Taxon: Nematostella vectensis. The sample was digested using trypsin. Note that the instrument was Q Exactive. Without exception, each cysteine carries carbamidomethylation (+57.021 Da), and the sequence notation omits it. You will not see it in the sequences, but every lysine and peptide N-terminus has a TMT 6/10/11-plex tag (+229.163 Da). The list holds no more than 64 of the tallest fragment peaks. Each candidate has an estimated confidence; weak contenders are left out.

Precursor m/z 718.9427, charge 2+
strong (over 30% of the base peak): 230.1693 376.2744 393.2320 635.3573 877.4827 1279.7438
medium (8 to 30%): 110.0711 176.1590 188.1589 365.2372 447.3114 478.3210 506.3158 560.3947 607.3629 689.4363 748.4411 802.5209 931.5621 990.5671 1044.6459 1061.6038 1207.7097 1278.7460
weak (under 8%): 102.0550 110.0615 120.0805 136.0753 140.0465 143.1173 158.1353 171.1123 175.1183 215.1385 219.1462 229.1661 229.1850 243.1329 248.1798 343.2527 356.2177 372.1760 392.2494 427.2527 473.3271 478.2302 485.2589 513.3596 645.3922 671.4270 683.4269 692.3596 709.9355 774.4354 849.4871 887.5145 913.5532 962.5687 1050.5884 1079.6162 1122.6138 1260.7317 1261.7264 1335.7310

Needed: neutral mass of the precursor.
In daltons, 1435.871, from (m/z − 1.00728) × 2.

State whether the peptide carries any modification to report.
None.

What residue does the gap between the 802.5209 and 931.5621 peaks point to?
Gap: 129.0412 | Match: glutamate (E) | Residue mass: 129.0426

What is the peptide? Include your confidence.
YIEIELAK [0.99]

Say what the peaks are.
m/z 230.1693: cleaved tag
m/z 393.2320: b1
m/z 635.3573: b3
m/z 877.4827: b5
m/z 376.2744: y1
m/z 447.3114: y2
m/z 1044.6459: y7
m/z 560.3947: y3
m/z 506.3158: b2
m/z 689.4363: y4
m/z 365.2372: a1
m/z 990.5671: b6
m/z 931.5621: y6
m/z 748.4411: b4
m/z 802.5209: y5
m/z 1061.6038: b7
m/z 478.3210: a2
m/z 607.3629: a3
m/z 709.9355: p-H2O++
m/z 243.1329: int(IE)
m/z 849.4871: a5
m/z 136.0753: imm(Y)
m/z 913.5532: y6-H2O
m/z 671.4270: y4-H2O
m/z 102.0550: imm(E)
m/z 962.5687: a6
m/z 356.2177: int(IEI)
m/z 215.1385: int(IE-CO)
m/z 372.1760: int(EIE)
m/z 485.2589: int(IEIE)
m/z 427.2527: int(IELA)

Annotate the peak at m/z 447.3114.
m/z 447.3114 is identified as y2, representing the last 2 residues (AK), charge 1+.

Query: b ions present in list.
b1, b2, b3, b4, b5, b6 and b7.